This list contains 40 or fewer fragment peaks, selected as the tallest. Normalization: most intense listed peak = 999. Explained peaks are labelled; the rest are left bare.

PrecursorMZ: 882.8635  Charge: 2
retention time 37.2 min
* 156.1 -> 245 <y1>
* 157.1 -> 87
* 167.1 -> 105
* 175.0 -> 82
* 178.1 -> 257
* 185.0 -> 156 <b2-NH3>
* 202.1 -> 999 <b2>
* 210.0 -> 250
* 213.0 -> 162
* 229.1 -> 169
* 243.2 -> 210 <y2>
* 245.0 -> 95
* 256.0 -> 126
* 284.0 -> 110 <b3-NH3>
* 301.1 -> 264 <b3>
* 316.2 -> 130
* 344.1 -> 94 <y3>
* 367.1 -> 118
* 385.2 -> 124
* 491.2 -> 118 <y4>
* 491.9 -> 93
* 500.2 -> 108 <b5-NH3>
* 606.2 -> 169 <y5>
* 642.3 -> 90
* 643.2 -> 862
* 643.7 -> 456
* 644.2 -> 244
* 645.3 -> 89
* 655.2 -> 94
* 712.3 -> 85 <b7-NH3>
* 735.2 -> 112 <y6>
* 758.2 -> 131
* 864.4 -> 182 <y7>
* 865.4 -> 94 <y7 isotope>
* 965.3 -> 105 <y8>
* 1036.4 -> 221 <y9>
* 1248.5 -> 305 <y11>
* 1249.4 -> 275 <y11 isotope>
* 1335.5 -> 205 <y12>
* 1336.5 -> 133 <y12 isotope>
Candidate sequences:
  SNVESPDATEEDFTSH (confidence 99%)
Calculated mass: 1763.7122 Da | Bond coverage: 13 of 15 | Neutral mass: 1763.712 Da | Cleavage: one end was not made by the enzyme | Residues the ladder does not order: S1-N2, P6-D7

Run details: Protease used: trypsin. The technique used to fragment the peptides was HCD. MS2 resolution: low (0.5 m/z tolerance).